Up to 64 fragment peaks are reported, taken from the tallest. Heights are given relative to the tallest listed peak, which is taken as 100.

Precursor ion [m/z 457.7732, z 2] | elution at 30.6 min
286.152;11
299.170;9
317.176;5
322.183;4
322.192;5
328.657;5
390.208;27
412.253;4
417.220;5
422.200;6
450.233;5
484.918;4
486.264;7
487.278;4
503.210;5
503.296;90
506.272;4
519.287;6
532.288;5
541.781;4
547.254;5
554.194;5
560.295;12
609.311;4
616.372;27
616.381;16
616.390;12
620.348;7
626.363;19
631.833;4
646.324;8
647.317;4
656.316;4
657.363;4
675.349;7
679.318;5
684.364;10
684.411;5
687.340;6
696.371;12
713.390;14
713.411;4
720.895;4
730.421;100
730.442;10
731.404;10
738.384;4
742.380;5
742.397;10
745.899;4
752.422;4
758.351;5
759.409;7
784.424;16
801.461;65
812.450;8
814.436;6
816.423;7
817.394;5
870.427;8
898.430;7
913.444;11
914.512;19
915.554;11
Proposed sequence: LANILSQR (high, 99%)
Modifications: none; Mass error: -2.9 ppm; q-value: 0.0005; Protein's organism: Chryseobacterium nematophagum; Residues whose order the peaks leave open: S6-R8
Matched peaks: 730.421 (y6), 503.296 (y4), 801.461 (y7), 390.208 (y3), 616.381 (y5), 784.424 (y7-NH3), 713.390 (y6-NH3), 286.152 (y2-NH3), 299.170 (b3), 486.264 (y4-NH3), 412.253 (b4)

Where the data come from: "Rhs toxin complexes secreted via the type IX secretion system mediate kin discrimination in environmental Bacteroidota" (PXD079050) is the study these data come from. The sample was sourced from Chryseobacterium nematophagum. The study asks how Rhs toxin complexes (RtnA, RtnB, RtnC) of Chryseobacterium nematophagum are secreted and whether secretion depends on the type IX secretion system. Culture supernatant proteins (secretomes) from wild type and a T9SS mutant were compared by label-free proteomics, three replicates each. Recorded for this sample: material: culture supernatant (secreted proteins); time: overnight culture; extract: TCA precipitation. The proteins were cleaved with trypsin. The spectra were recorded on timsTOF HT.